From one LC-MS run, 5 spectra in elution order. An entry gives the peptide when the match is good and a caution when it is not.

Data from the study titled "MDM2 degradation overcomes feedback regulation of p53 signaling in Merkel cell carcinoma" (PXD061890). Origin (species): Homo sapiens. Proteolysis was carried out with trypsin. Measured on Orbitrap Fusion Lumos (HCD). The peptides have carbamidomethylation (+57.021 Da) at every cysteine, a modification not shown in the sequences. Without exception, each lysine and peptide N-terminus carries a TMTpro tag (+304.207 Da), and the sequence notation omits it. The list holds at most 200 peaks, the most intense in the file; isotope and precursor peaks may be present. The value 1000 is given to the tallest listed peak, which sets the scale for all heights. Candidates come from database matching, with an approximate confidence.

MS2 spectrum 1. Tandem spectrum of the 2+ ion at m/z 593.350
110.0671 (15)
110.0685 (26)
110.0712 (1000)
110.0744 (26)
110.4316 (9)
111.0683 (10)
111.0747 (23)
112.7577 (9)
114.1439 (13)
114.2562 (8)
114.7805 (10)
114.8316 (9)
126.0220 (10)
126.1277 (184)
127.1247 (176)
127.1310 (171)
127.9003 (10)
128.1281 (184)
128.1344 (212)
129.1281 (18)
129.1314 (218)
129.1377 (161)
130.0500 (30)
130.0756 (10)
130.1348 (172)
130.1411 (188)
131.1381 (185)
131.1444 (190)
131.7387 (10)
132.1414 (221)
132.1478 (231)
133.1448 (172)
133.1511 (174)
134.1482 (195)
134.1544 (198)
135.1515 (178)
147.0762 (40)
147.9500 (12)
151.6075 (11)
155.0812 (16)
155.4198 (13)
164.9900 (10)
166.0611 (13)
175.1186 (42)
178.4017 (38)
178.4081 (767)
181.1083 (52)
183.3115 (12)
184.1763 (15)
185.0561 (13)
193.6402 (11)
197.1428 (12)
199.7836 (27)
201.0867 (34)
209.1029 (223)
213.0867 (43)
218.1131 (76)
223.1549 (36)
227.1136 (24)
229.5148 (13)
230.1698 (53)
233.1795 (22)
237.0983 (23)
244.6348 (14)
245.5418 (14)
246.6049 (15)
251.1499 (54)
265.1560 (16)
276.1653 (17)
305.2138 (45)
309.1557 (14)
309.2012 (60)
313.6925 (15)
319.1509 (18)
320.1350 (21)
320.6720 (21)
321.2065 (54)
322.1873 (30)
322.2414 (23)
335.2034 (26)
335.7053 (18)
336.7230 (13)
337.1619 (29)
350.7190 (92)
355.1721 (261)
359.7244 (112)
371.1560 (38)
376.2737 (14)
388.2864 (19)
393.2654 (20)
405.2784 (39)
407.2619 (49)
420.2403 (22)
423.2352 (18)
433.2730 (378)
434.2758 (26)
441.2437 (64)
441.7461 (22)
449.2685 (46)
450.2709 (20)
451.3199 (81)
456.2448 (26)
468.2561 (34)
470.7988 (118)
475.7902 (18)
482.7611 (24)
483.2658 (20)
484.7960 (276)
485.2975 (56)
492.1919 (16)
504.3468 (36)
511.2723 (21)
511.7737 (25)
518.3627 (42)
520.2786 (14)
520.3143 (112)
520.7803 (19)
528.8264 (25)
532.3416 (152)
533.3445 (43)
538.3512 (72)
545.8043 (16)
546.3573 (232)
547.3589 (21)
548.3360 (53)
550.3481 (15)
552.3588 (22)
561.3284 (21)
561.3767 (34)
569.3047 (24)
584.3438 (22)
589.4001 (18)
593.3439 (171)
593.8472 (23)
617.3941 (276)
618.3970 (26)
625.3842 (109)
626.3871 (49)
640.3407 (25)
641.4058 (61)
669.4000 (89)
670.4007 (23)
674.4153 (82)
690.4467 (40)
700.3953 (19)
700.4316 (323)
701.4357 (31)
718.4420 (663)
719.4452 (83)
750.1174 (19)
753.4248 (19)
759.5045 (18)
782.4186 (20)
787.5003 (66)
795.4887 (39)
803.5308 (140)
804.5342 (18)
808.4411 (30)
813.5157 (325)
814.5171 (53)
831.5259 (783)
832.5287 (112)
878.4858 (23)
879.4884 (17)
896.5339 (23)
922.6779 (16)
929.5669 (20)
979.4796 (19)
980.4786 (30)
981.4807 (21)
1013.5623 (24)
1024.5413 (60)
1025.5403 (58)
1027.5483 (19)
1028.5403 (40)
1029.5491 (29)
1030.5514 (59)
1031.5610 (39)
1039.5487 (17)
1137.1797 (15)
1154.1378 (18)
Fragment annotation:
147.0762 → y1
218.1131 → y2
355.1721 → y3
468.2561 → y4
569.3047 → y5
640.3407 → y6
320.6720 → y6 2+
753.4248 → y7
433.2730 → b1
546.3573 → b2
617.3941 → b3
718.4420 → b4
831.5259 → b5
484.7960 → b6 2+
520.3143 → b7 2+
201.0867 → y2-NH3
337.1619 → y3-H2O
700.4316 → b4-H2O
813.5157 → b5-H2O
475.7902 → b6-H2O 2+
405.2784 → a1
518.3627 → a2
589.4001 → a3
690.4467 → a4
803.5308 → a5
584.3438 → prec-H2O 2+
181.1083 → internal HA-CO
209.1029 → internal HA
223.1549 → internal LH-CO
251.1499 → internal LH
322.1873 → internal LHA
423.2352 → internal ATLH
110.0712 → H immonium
305.2138 → whole tag
126.1277 → reporter ion
127.1247 → reporter ion
127.1310 → reporter ion
128.1281 → reporter ion
128.1344 → reporter ion
129.1281 → reporter ion
129.1314 → reporter ion
129.1377 → reporter ion
130.1348 → reporter ion
130.1411 → reporter ion
131.1381 → reporter ion
131.1444 → reporter ion
132.1414 → reporter ion
132.1478 → reporter ion
133.1448 → reporter ion
133.1511 → reporter ion
134.1482 → reporter ion
134.1544 → reporter ion
135.1515 → reporter ion
434.2758 → b1 13C
485.2975 → b6 2+ 13C
547.3589 → b2 13C
618.3970 → b3 13C
701.4357 → b4-H2O 13C
719.4452 → b4 13C
804.5342 → a5 13C
814.5171 → b5-H2O 13C
832.5287 → b5 13C
Assignment: QIATLHAQ
Confidence: firm

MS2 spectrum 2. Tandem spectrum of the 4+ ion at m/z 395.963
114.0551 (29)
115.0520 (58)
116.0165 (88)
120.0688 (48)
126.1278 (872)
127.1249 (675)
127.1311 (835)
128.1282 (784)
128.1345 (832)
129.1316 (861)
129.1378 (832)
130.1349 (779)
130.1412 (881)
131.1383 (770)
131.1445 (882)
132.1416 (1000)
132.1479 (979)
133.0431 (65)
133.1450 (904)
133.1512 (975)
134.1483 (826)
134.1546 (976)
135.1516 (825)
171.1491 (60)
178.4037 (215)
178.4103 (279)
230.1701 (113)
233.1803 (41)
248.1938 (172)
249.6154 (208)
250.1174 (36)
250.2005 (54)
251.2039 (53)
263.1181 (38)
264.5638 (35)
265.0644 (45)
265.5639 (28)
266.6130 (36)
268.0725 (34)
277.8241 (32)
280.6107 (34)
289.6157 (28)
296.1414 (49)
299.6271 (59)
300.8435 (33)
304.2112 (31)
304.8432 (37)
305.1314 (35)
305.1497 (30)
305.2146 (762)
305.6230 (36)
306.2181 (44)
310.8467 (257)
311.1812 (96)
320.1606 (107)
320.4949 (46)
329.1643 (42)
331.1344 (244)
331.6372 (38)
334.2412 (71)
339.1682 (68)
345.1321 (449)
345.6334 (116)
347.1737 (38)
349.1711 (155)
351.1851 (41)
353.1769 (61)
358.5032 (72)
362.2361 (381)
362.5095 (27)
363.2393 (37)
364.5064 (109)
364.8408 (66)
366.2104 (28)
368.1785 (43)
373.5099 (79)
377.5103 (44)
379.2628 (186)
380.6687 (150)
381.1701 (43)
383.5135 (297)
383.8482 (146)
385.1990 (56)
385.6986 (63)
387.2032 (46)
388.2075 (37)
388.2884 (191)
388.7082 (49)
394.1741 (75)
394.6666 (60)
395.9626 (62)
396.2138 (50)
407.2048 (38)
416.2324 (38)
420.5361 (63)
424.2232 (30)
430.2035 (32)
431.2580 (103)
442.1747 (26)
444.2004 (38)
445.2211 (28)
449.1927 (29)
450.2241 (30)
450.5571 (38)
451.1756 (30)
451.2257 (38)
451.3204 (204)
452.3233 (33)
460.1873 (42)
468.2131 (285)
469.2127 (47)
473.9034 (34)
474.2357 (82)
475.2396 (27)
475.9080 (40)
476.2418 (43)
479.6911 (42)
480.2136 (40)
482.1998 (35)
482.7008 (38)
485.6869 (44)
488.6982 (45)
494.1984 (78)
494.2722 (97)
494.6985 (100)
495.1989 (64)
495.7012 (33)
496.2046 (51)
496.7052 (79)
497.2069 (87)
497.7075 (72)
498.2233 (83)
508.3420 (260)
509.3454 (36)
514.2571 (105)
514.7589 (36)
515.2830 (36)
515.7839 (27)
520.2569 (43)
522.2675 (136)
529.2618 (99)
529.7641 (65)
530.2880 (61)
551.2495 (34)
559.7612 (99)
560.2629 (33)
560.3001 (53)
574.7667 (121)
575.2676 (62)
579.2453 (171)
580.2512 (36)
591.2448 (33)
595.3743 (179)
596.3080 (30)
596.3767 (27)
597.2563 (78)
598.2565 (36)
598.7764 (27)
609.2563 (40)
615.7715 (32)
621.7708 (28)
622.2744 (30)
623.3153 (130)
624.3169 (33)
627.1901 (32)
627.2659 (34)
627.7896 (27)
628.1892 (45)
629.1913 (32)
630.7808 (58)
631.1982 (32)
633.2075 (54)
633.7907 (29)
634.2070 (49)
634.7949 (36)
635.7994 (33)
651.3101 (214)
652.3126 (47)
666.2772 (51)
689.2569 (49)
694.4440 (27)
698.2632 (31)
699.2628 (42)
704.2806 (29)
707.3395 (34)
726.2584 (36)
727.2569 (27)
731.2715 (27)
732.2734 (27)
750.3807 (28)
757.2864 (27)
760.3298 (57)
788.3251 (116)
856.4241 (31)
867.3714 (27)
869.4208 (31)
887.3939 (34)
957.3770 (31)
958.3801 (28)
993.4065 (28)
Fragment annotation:
451.3204 → y1
508.3420 → y2
595.3743 → y3
694.4440 → y4
530.2880 → y7 2+
362.2361 → b1
522.2675 → b2
689.2569 → b3
788.3251 → b4
887.3939 → b5
334.2412 → a1
494.2722 → a2
760.3298 → a4
395.9626 → prec 4+
133.0431 → C(cam) immonium
305.2146 → whole tag
126.1278 → reporter ion
127.1249 → reporter ion
127.1311 → reporter ion
128.1282 → reporter ion
128.1345 → reporter ion
129.1316 → reporter ion
129.1378 → reporter ion
130.1349 → reporter ion
130.1412 → reporter ion
131.1383 → reporter ion
131.1445 → reporter ion
132.1416 → reporter ion
132.1479 → reporter ion
133.1450 → reporter ion
133.1512 → reporter ion
134.1483 → reporter ion
134.1546 → reporter ion
135.1516 → reporter ion
306.2181 → whole tag 13C
363.2393 → b1 13C
396.2138 → prec 4+ 13C
452.3233 → y1 13C
509.3454 → y2 13C
596.3767 → y3 13C
Assignment: GCEVVVSGK plus a calcium ion in place of two protons (+37.947 Da), site not determined
Confidence: good

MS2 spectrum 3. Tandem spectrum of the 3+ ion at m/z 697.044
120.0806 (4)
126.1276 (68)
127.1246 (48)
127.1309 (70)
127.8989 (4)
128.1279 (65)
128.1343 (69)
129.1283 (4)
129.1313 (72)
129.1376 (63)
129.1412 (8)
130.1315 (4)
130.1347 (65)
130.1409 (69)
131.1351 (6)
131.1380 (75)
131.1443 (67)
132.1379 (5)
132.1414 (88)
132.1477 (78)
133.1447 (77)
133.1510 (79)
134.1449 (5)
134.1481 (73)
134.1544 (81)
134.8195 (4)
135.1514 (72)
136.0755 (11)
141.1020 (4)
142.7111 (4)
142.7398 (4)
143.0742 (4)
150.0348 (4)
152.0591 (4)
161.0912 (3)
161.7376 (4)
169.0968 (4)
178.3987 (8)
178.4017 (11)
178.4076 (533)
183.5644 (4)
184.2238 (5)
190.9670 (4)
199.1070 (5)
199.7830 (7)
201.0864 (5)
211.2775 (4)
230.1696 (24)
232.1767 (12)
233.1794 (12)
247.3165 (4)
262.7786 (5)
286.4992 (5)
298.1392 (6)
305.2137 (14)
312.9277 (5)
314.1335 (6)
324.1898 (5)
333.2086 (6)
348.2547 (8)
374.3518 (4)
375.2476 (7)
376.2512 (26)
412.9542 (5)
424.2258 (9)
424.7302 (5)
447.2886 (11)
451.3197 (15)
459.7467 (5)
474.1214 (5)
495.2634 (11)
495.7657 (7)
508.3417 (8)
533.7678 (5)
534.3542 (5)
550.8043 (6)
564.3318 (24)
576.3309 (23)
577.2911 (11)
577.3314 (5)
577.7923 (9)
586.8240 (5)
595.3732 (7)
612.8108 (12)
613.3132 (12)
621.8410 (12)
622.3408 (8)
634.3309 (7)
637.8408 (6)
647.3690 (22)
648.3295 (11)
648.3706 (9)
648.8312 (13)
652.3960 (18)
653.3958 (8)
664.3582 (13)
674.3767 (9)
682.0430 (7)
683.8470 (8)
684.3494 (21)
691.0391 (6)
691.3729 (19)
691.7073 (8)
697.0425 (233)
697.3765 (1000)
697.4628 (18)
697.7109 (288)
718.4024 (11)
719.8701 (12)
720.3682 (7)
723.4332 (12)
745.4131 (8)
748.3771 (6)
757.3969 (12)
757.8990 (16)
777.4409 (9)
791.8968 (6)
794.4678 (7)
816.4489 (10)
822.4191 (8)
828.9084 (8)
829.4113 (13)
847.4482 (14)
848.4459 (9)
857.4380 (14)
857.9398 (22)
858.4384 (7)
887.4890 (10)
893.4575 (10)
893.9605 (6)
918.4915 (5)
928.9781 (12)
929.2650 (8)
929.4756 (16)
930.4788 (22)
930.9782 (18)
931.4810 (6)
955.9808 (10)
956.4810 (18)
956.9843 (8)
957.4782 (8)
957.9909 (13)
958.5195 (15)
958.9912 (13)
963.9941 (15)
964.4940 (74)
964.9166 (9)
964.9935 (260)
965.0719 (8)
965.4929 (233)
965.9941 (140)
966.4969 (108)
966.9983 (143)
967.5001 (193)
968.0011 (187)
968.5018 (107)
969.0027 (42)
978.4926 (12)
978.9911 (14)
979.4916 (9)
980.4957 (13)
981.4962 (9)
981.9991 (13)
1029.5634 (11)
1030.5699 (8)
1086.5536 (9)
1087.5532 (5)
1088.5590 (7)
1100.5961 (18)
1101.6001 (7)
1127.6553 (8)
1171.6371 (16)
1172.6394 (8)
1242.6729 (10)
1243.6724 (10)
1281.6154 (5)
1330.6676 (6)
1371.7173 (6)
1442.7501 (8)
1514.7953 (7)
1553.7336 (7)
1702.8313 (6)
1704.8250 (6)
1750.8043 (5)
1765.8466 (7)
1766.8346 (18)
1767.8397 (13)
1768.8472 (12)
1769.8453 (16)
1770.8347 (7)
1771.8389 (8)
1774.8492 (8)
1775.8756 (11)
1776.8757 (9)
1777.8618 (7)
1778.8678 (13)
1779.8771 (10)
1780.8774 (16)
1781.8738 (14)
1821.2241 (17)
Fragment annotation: none
Assignment: unknown

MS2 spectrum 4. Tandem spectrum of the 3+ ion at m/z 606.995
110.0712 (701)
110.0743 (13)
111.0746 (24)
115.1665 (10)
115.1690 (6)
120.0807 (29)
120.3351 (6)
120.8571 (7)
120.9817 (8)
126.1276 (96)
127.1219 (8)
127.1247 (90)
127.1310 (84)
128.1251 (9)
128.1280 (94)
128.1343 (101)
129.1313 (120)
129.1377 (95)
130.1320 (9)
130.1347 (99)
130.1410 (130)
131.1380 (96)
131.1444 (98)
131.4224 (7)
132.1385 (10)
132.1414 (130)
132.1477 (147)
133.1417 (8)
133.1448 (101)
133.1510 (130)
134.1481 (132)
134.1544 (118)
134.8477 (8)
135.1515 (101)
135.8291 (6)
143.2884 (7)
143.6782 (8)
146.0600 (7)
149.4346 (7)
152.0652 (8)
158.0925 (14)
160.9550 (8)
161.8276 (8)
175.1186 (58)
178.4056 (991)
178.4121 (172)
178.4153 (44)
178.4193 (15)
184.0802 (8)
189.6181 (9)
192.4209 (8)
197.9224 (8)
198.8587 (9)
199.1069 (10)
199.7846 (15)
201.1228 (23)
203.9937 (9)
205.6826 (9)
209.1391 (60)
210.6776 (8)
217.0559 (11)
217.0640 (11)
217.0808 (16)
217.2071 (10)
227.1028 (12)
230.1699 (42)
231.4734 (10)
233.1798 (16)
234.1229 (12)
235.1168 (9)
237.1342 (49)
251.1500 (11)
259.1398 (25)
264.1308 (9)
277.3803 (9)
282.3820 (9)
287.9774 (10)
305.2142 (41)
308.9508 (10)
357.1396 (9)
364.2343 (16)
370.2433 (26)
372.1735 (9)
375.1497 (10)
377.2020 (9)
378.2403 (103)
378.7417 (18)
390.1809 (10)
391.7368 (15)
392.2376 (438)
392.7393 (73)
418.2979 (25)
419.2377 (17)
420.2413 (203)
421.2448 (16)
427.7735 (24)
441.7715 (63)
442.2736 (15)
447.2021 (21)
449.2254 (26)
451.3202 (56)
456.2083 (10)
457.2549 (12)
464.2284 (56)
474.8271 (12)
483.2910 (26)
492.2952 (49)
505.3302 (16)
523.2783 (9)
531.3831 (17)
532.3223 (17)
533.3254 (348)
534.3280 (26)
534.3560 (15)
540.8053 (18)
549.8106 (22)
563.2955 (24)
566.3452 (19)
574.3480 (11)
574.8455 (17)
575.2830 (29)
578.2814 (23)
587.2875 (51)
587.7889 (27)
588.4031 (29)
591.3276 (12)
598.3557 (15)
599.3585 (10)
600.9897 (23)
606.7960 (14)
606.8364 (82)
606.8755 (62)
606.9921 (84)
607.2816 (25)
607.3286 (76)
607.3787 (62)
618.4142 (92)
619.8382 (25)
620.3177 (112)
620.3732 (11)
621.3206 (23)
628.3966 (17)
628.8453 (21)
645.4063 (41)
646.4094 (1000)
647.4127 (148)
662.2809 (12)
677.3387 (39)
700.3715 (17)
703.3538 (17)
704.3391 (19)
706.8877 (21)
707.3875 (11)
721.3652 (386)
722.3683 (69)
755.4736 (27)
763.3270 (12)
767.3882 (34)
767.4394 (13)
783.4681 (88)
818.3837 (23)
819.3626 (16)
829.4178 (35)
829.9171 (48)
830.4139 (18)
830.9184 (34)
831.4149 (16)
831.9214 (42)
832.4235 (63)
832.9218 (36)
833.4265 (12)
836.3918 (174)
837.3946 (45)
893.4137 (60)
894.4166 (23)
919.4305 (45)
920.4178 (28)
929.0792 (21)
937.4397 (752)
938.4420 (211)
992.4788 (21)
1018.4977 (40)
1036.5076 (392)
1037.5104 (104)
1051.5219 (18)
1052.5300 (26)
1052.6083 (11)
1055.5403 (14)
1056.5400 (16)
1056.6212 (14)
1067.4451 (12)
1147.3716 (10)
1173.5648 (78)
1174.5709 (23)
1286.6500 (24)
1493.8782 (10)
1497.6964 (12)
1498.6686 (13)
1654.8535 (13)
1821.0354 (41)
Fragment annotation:
175.1186 → y1
464.2284 → y4
563.2955 → y5
620.3177 → y6
721.3652 → y7
836.3918 → y8
937.4397 → y9
1036.5076 → y10
1173.5648 → y11
587.2875 → y11 2+
1286.6500 → y12
700.3715 → y13 2+
420.2413 → b1
533.3254 → b2
646.4094 → b3
783.4681 → b4
392.2376 → b4 2+
441.7715 → b5 2+
492.2952 → b6 2+
549.8106 → b7 2+
628.8453 → b9 2+
706.8877 → b11 2+
158.0925 → y1-NH3
259.1398 → y2-NH3
390.1809 → y3-NH3
447.2021 → y4-NH3
703.3538 → y7-H2O
704.3391 → y7-NH3
818.3837 → y8-H2O
819.3626 → y8-NH3
919.4305 → y9-H2O
920.4178 → y9-NH3
1018.4977 → y10-H2O
578.2814 → y11-H2O 2+
628.3966 → b3-H2O
483.2910 → b6-H2O 2+
540.8053 → b7-H2O 2+
591.3276 → b8-H2O 2+
619.8382 → b9-H2O 2+
505.3302 → a2
618.4142 → a3
755.4736 → a4
600.9897 → prec-H2O 3+
606.9921 → prec 3+
201.1228 → internal VT
209.1391 → internal HV-CO
217.0808 → internal TD
237.1342 → internal HV
251.1500 → internal LH
364.2343 → internal LLH
375.1497 → internal TDTG
110.0712 → H immonium
305.2142 → whole tag
126.1276 → reporter ion
127.1219 → reporter ion
127.1247 → reporter ion
127.1310 → reporter ion
128.1251 → reporter ion
128.1280 → reporter ion
128.1343 → reporter ion
129.1313 → reporter ion
129.1377 → reporter ion
130.1320 → reporter ion
130.1347 → reporter ion
130.1410 → reporter ion
131.1380 → reporter ion
131.1444 → reporter ion
132.1385 → reporter ion
132.1414 → reporter ion
132.1477 → reporter ion
133.1417 → reporter ion
133.1448 → reporter ion
133.1510 → reporter ion
134.1481 → reporter ion
134.1544 → reporter ion
135.1515 → reporter ion
111.0746 → H immonium 13C
392.7393 → b4 2+ 13C
421.2448 → b1 13C
442.2736 → b5 2+ 13C
534.3280 → b2 13C
587.7889 → y11 2+ 13C
607.3286 → prec 3+ 13C
621.3206 → y6 13C
647.4127 → b3 13C
707.3875 → b11 2+ 13C
722.3683 → y7 13C
837.3946 → y8 13C
938.4420 → y9 13C
1037.5104 → y10 13C
1174.5709 → y11 13C
Assignment: N[+0.9840]LLHVTDTGVGMTR
Confidence: firm

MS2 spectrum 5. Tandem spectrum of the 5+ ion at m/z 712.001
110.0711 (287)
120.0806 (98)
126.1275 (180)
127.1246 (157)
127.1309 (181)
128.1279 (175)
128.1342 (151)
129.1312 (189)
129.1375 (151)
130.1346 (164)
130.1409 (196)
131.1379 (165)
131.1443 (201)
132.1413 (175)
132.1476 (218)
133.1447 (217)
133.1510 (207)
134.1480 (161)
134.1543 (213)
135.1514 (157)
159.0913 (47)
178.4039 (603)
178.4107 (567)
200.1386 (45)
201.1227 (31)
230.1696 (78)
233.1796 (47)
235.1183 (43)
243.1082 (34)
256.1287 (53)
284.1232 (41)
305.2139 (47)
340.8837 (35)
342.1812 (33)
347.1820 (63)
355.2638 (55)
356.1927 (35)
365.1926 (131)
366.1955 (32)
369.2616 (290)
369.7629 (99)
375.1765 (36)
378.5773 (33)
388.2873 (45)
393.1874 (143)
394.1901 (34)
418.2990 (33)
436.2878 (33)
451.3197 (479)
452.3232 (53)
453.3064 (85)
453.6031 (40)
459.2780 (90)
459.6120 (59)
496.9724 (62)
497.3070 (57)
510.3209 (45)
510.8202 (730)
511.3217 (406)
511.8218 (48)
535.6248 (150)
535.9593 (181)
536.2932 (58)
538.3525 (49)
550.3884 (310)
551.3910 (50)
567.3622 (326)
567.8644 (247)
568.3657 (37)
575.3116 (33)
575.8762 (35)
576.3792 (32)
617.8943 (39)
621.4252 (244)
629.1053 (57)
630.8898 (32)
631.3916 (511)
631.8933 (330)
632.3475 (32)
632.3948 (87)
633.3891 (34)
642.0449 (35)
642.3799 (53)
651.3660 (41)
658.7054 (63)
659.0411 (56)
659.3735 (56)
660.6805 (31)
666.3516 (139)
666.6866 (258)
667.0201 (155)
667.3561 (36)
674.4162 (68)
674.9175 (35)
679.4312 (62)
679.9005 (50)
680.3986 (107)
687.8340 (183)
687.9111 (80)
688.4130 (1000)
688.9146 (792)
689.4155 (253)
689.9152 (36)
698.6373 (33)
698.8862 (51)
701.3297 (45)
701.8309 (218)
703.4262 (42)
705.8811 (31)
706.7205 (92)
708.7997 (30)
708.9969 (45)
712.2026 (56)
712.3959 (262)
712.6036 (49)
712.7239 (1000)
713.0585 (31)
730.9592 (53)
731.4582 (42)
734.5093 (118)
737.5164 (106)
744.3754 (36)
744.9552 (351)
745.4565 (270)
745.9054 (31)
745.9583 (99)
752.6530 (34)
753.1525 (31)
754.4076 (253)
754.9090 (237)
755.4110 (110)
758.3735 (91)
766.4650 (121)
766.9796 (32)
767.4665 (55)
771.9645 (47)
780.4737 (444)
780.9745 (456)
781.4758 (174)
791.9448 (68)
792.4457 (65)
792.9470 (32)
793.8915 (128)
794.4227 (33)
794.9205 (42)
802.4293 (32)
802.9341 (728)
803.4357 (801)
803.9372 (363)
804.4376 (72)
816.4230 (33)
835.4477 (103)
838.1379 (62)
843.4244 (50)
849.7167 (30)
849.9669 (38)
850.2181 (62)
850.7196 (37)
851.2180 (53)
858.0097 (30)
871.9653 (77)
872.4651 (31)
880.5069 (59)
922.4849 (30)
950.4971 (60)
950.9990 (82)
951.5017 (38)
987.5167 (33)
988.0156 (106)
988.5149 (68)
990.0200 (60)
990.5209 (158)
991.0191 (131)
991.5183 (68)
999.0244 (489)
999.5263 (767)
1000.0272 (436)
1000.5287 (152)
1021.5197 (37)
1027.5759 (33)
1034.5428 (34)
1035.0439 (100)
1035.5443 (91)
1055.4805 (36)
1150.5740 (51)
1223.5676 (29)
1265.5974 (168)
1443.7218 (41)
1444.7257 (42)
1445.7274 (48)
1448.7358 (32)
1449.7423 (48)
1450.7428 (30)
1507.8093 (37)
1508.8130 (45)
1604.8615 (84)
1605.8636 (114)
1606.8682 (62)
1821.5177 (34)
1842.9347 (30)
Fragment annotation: none
Assignment: unassigned